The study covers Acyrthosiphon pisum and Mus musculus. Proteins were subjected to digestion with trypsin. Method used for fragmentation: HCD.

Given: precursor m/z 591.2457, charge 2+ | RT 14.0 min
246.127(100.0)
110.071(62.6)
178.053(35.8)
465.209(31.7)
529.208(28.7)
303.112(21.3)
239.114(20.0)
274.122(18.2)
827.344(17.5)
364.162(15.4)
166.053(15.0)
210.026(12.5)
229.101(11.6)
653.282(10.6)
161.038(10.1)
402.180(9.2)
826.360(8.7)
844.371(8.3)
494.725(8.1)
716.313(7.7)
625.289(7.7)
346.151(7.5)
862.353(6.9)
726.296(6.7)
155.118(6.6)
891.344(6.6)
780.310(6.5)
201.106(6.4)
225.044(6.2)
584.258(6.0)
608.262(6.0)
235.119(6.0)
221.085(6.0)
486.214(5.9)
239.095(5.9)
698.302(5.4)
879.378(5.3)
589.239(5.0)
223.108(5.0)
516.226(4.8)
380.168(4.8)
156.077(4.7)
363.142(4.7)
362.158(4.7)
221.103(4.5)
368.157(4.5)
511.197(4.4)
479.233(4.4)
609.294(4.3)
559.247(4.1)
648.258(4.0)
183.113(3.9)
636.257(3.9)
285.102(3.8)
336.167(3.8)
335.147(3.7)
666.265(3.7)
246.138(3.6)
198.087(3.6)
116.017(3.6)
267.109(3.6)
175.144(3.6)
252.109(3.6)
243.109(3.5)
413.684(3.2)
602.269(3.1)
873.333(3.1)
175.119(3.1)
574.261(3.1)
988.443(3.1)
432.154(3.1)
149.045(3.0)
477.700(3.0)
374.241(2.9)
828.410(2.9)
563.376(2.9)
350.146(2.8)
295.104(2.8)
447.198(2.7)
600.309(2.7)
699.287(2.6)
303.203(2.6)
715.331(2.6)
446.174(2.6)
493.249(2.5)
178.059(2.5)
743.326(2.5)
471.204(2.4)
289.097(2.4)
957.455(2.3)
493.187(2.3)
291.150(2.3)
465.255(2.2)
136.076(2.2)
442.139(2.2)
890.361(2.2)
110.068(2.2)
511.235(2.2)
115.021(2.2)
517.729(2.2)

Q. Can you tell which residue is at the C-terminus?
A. Methionine (M)

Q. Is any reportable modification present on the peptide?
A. The answer is yes: carbamidomethylation on C1 and oxidation on M9.

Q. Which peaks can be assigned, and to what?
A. y1 +M[Oxidation] 166.053, y2 +H 303.112, y3 +E 432.154, y4 +P 529.208, y5 +H 666.265, y6 +N 780.310, y8++ +LQ 511.235, b2 +C[Carbamidomethyl]L 274.122, b3 +Q 402.180, b4 +N 516.226, b5 +H 653.282, b7 +PE 879.378, y2-CH4SO 239.114, y2-H2O 285.102, y3-CH4SO 368.157, y4-CH4SO 465.209, y4-H2O 511.197, y5-CH4SO 602.269, y5-H2O 648.258, y6-CH4SO 716.313, y7-CH4SO 844.371, y7-H2O 890.361, y7-NH3 891.344, y7-NH3++ 446.174, y8-CH4SO 957.455, y8-CH4SO++ 479.233, b5-NH3 636.257, b7-NH3 862.353, a2 246.127, a5 625.289, prec-CH4SO++ 559.247, internal HP 235.119, internal QN 243.109, internal NH 252.109, internal EH 267.109, internal HPE-H2O 346.151, internal HPE 364.162, internal QNH 380.168, internal LQNH 493.249, imm. H 110.071

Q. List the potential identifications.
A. C[Carbamidomethyl]LQNHPEHM[Oxidation] (confidence 99%)

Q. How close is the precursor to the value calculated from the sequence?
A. Theoretical m/z = 591.2450, thus error = +1.3 ppm.

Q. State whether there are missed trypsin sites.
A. Zero missed sites.

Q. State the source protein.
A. Glycerol-3-phosphate dehydrogenase [NAD(+)], cytoplasmic (Gpd1, P13707, Mus musculus), residues 341 to 349.